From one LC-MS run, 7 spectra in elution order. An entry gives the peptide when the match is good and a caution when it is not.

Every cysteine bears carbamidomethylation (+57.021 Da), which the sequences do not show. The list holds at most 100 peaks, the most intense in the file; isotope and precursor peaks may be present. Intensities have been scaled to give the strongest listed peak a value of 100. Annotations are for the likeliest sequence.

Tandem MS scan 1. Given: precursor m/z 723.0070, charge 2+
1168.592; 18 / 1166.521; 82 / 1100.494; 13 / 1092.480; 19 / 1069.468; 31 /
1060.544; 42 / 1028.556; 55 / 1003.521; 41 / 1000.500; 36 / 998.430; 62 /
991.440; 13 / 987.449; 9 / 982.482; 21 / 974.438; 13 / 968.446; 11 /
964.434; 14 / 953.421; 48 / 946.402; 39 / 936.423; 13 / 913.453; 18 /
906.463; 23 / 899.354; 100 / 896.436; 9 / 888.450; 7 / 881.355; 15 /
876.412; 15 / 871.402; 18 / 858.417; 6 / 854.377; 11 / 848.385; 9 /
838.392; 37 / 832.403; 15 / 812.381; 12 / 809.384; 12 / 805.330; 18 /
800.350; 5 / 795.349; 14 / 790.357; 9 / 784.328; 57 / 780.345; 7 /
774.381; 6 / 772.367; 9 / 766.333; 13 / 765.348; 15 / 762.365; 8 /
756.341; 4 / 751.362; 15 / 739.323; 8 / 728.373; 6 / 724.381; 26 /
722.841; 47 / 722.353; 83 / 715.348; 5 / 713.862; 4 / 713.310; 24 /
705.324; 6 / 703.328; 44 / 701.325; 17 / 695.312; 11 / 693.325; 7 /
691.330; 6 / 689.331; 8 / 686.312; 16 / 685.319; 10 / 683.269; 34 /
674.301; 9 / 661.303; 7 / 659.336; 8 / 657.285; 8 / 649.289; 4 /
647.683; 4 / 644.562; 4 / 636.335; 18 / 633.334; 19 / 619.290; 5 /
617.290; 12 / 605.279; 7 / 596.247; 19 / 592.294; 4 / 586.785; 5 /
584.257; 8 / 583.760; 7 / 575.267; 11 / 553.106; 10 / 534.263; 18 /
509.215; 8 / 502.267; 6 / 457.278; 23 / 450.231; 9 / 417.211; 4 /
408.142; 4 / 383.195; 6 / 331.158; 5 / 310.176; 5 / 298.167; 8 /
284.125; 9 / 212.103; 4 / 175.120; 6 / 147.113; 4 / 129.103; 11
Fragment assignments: none
Top candidate: none found

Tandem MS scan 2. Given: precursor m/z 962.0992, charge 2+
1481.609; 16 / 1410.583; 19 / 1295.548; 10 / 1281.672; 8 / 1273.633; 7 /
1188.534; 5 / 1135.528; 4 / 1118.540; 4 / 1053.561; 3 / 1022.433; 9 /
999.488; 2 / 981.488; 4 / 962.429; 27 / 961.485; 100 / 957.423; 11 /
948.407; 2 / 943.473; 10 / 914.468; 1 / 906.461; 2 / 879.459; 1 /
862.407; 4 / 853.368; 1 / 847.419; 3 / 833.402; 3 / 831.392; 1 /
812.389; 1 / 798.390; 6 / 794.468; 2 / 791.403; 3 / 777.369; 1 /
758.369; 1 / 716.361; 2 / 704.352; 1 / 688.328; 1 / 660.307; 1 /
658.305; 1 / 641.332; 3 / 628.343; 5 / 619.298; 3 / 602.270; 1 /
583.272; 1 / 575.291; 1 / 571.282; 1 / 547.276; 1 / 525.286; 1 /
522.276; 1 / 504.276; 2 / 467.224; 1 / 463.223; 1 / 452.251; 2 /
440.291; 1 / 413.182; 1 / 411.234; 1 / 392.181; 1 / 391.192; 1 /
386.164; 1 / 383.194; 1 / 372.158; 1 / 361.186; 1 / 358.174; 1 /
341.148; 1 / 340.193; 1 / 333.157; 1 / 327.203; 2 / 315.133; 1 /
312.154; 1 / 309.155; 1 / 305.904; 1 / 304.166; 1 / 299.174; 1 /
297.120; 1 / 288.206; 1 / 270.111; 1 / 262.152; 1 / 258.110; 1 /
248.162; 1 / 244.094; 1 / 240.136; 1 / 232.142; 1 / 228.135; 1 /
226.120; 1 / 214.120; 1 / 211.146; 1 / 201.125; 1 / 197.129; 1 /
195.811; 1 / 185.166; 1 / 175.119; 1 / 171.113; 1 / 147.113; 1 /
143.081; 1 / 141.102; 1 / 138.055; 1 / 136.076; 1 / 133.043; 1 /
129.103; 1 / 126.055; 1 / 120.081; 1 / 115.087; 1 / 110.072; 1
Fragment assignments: none
Top candidate: not identified

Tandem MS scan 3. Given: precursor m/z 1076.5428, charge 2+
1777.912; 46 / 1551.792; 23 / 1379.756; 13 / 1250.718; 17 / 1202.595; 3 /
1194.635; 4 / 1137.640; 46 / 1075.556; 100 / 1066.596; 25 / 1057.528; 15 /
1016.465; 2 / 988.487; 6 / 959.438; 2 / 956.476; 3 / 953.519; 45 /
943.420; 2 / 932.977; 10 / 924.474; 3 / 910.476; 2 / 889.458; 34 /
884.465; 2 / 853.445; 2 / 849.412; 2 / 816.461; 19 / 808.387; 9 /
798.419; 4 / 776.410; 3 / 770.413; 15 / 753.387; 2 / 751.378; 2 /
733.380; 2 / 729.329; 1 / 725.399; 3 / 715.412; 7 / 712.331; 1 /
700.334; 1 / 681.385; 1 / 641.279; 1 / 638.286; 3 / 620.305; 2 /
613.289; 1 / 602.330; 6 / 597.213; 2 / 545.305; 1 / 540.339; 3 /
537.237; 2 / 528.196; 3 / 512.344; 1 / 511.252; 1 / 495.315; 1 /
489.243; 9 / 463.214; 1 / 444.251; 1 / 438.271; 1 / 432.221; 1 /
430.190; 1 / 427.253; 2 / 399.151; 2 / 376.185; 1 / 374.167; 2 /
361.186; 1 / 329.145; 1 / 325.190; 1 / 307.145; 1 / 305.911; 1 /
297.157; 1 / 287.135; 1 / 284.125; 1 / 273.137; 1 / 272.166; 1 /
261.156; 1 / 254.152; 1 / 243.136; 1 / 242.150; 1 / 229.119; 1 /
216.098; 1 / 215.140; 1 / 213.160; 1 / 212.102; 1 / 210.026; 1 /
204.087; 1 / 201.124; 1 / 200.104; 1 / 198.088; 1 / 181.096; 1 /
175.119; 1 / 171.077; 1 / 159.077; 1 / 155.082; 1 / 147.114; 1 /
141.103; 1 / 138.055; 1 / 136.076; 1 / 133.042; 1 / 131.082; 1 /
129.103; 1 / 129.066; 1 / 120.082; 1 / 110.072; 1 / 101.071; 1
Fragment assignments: none
Top candidate: not identified
Seems to contain ions of: SAQSPEGDEIALHTLLGAGER, charge 2, m/z 1076.04; its peaks: 159.08 is b2, 175.12 is y1, 287.14 is b3, 374.17 is b4, 432.22 is y4, 489.24 is y5, 602.33 is y6, 715.41 is y7, 816.46 is y8, 953.52 is y9, 1066.60 is y10, 1137.64 is y11, 1250.72 is y12, 1379.76 is y13, 1777.91 is y17

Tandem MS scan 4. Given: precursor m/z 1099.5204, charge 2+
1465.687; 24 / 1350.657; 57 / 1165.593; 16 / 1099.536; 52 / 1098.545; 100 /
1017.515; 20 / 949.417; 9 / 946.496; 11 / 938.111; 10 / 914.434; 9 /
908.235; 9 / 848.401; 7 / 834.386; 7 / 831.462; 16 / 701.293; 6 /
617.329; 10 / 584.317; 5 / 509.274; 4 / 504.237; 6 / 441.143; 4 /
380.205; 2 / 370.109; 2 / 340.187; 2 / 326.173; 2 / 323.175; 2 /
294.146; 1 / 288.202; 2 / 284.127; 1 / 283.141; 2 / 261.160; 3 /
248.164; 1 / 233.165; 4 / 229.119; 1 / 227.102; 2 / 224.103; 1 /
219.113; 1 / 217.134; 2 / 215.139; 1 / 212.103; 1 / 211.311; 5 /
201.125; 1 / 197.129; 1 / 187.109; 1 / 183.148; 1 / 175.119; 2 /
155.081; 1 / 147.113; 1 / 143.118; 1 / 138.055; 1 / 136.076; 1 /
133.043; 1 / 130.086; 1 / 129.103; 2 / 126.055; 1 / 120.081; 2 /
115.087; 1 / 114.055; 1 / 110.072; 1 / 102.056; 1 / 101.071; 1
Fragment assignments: none
Top candidate: unassigned

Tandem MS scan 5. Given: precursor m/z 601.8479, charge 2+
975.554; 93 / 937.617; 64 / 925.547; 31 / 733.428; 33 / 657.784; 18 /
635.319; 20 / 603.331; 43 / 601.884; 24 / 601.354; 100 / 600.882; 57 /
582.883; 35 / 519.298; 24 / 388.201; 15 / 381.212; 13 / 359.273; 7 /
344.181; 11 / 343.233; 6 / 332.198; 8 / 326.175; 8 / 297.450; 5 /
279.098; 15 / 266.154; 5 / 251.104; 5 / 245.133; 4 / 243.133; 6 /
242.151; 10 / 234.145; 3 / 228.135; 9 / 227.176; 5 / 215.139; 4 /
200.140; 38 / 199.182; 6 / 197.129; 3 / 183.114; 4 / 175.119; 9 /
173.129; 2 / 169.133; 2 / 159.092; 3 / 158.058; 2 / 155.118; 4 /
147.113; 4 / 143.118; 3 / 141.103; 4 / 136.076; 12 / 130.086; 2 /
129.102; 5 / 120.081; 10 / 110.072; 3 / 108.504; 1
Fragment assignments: 129.10 is y1-H2O, 130.09 is y1-NH3, 147.11 is y1, 197.13 is int(TL-H2O), 199.18 is int(IL-CO), 200.14 is a2, 215.14 is int(TL), 227.18 is int(IL), 228.14 is b2, 242.15 is int(LQ), 243.13 is int(LE), 326.18 is int(LET-H2O), 344.18 is int(LET), 388.20 is y3-H2O, 519.30 is y4, 733.43 is y6, 925.55 is b8, 975.55 is y8
Top candidate: NILETLLQMK - tentative

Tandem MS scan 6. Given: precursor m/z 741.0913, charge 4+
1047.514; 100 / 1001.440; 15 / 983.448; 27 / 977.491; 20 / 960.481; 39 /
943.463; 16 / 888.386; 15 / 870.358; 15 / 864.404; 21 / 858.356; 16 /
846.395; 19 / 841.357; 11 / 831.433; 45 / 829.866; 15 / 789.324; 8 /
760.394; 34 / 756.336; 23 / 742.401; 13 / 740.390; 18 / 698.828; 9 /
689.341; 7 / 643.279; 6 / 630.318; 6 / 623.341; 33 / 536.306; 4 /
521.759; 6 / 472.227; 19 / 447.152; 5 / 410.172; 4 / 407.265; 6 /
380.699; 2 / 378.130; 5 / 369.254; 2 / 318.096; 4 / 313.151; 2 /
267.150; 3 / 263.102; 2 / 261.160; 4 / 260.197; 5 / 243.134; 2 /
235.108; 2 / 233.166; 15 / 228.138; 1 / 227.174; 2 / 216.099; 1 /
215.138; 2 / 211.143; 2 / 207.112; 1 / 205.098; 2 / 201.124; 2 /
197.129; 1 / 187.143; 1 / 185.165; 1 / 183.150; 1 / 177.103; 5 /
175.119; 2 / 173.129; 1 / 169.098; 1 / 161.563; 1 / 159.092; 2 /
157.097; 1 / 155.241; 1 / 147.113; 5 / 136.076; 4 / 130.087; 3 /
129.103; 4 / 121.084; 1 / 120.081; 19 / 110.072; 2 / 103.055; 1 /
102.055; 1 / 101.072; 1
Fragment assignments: none
Top candidate: unidentified

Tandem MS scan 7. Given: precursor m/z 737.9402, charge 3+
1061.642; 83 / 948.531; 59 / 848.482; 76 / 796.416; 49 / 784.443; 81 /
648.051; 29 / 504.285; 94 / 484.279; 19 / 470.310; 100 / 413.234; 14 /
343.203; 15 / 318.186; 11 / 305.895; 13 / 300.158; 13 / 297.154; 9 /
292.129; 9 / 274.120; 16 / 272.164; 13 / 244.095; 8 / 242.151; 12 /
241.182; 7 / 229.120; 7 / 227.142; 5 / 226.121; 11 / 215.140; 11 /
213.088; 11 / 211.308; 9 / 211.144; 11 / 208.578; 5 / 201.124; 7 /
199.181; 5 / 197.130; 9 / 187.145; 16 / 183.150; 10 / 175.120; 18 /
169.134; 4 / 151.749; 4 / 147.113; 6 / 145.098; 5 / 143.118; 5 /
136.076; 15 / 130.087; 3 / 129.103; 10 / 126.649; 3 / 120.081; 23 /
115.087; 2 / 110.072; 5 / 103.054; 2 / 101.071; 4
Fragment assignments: none
Top candidate: none found

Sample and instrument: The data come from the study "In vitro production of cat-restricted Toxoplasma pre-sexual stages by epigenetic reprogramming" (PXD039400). The study covers Homo sapiens and Toxoplasma gondii RH. The sample: strain: RH AP2XII-1 mAID / AP2XI-2 mAID; material: infected human foreskin fibroblast cells; genotype: AP2XII-1 and AP2XI-2 conditional double knockdown (auxin-inducible degron); treatment: indole-3-acetic acid (AP2 depletion); time: 48 h; medium: DMEM with 10% fetal bovine serum. Proteolysis: trypsin. Instrument = Q Exactive HF.